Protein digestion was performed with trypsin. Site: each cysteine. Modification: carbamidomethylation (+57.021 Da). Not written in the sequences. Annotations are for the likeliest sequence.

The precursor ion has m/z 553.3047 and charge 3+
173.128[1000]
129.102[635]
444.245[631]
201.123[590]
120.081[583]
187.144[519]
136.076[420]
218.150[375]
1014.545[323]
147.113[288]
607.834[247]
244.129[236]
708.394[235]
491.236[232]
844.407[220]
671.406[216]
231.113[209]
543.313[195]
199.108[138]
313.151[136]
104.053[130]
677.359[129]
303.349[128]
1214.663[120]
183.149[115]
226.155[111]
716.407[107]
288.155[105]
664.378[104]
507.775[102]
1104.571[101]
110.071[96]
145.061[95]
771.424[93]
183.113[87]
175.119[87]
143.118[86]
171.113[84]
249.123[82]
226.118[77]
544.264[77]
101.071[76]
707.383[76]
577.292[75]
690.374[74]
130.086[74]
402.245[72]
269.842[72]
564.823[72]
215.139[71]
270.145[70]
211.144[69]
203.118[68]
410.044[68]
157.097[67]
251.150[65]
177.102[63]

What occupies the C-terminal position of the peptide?
Lysine (K).

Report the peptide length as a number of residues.
16 residues.

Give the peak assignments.
y1 = 147.11 | y2 = 218.15 | y5 = 543.31 | y6 = 671.41 | y9 = 1014.55 | y9++ = 507.78 | y12++ = 664.38 | b2 = 145.06 | b3 = 244.13 | b5 = 444.25 | b12 = 1214.66 | b12++ = 607.83 | y1-H2O = 129.10 | y1-NH3 = 130.09 | y2-NH3 = 201.12 | b3-H2O = 226.12 | b4-H2O = 313.15 | SIS-H2O internal = 270.15 | SIS internal = 288.16

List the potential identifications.
SGVSISIDDIKVPEAK
Posterior probability: 99%

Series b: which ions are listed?
b2, b3, b5 and b12.

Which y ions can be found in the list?
y1, y2, y5, y6, y9 and y12.

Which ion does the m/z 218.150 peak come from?
At m/z 218.150 the ion is y2, which denotes the last 2 residues (AK), charge 1+.

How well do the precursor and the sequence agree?
The calculated value is m/z 553.3051, and the resulting error is -0.7 ppm.